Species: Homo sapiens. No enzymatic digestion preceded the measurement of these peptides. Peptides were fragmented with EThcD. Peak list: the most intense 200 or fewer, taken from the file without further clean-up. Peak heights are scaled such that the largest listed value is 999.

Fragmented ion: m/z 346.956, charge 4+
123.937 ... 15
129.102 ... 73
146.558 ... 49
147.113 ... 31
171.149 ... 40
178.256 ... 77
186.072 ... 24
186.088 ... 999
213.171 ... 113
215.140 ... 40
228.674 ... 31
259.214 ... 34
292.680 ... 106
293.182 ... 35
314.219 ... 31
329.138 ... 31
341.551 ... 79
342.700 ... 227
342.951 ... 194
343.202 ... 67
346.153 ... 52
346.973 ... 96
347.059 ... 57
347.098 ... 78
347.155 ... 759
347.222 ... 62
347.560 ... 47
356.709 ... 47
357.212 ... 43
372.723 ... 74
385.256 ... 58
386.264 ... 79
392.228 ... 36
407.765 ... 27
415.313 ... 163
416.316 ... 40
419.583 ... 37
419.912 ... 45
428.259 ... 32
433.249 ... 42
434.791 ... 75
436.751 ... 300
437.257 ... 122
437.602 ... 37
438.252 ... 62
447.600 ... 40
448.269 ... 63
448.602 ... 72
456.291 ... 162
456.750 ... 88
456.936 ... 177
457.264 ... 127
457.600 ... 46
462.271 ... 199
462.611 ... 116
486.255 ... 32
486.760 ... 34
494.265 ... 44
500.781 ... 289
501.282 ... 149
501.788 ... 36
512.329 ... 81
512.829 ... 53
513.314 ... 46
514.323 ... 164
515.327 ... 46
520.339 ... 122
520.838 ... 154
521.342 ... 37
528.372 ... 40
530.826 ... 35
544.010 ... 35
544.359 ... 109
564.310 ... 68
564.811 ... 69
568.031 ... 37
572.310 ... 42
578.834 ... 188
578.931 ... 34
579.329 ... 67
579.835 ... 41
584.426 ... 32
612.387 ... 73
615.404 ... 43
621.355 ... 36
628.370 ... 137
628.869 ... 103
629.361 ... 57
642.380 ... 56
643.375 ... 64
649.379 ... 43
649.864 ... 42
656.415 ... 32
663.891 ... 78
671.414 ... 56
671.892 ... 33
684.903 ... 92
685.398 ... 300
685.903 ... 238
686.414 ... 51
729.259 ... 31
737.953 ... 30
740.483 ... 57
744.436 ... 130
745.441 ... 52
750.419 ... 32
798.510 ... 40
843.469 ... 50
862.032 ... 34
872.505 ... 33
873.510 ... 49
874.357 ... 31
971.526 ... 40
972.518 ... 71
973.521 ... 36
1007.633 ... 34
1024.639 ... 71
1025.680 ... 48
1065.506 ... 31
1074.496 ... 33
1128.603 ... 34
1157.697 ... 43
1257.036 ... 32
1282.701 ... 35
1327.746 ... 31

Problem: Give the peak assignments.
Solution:
- y1 +K, 147.113
- y8++, 494.265
- y9++ +R, 572.310
- z3 +RVK, 386.264
- z4 +Q, 514.323
- z5 +Q, 642.380
- z8++ +EAE, 486.255
- z9++ +R, 564.310
- c2 +KL, 259.214
- c3 +R, 415.313
- c4 +E, 544.359
- c5 +A, 615.404
- c6 +E, 744.436
- c6++, 372.723
- c7 +Q, 872.505
- c7++, 436.751
- c8++ +Q, 500.781
- c9++ +R, 578.834
- c10++ +V, 628.370
- y1-H2O, 129.102
- y3-NH3, 385.256
- y4-H2O, 512.329
- y4-NH3, 513.314
- z7+H, 843.469
- z8+H, 972.518
- precursor-NH3++++, 342.700
- precursor+++, 462.271
- precursor-NH3++++ M+1, 342.951
- precursor-NH3++++ M+2, 343.202
- c3 M+1, 416.316
- c7++ M+1, 437.257
- z8++ M+1, 486.760
- c8++ M+1, 501.282
- c8++ M+2, 501.788
- z4 M+1, 515.327
- z9++ M+1, 564.811
- c10++ M+1, 628.869
- c6 M+1, 745.441
- z8+H M+1, 973.521

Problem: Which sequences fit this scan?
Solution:
1) KLREAEQQRVK [0.99]

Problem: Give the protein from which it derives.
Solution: mRNA export factor GLE1 (GLE1, Q53GS7), residues 219 to 229.